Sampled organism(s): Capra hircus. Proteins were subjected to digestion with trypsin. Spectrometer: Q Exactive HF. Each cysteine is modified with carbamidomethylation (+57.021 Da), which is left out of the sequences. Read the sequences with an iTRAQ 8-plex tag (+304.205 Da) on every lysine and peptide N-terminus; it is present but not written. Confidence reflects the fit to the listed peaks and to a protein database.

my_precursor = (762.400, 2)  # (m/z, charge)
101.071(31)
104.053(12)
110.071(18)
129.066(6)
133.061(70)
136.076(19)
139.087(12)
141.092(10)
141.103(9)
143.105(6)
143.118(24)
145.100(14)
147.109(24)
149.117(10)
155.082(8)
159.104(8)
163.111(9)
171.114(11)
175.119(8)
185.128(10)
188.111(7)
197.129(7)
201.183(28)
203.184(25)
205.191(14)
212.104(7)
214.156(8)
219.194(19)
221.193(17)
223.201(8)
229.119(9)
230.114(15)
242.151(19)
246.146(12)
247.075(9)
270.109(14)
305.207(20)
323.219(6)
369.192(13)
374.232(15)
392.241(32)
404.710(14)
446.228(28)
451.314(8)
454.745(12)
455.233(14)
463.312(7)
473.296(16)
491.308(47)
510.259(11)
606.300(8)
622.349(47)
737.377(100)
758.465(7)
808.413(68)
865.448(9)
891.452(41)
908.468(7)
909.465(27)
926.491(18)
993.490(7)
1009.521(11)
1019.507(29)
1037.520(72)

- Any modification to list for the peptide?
  The answer is no.

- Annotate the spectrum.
  101.071 is immonium Q; 104.053 is immonium M; 129.066 is internal AG; 133.061 is y1; 143.118 is internal GL-CO; 171.114 is internal GL; 185.128 is internal IA; 212.104 is internal TQ-H2O; 229.119 is y2-NH3; 230.114 is internal TQ; 246.146 is y2; 247.075 is internal MD; 392.241 is b1; 463.312 is a2; 473.296 is b2-H2O; 491.308 is b2; 622.349 is b3; 737.377 is b4; 808.413 is b5; 891.452 is b6-H2O; 909.465 is b6; 1009.521 is a7; 1019.507 is b7-H2O; 1037.520 is b7

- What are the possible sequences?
  SVMDATQIAGLN (0.99)

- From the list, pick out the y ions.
  y1 and y2.

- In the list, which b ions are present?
  b1, b2, b3, b4, b5, b6 and b7.

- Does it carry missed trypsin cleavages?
  No.